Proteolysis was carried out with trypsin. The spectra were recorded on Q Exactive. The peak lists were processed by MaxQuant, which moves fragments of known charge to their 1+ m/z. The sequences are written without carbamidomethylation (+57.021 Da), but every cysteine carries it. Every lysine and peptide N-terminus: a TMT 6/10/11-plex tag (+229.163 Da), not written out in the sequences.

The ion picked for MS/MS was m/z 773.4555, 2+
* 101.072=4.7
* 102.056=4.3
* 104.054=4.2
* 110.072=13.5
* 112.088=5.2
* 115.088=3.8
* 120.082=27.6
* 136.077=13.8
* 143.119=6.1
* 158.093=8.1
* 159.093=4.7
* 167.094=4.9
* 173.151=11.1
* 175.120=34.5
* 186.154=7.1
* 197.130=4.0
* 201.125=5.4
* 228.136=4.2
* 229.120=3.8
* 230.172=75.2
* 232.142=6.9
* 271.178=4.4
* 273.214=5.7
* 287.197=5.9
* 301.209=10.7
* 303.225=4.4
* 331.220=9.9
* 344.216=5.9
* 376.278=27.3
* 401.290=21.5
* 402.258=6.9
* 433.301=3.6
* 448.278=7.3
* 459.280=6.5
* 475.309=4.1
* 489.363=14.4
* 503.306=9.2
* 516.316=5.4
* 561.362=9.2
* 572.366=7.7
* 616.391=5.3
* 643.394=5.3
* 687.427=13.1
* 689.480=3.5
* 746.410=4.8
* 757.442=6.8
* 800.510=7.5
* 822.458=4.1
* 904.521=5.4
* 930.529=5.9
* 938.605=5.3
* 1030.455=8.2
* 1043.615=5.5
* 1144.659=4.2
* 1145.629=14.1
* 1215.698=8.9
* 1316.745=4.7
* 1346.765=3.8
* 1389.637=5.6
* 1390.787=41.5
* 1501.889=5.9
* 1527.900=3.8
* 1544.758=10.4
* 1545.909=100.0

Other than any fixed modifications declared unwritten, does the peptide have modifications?
No.

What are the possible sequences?
TATLALTEDLIR, 99%

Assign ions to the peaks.
102.056,Imm-E
112.088,Imm-R-NH3
158.093,y1-NH3
175.120,y1
230.172,tag ion
271.178,y2-NH3
303.225,a1
331.220,b1
401.290,y3
402.258,b2
475.309,a3
503.306,b3
516.316,y4
616.391,b4
687.427,b5
746.410,y6
800.510,b6
930.529,y8
1043.615,y9
1144.659,y10
1145.629,b9
1215.698,y11
1545.909,prec

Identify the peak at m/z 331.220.
For m/z 331.220, the assignment is b1: the first residue (T), charge 1+.

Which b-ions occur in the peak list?
b1, b2, b3, b4, b5, b6 and b9.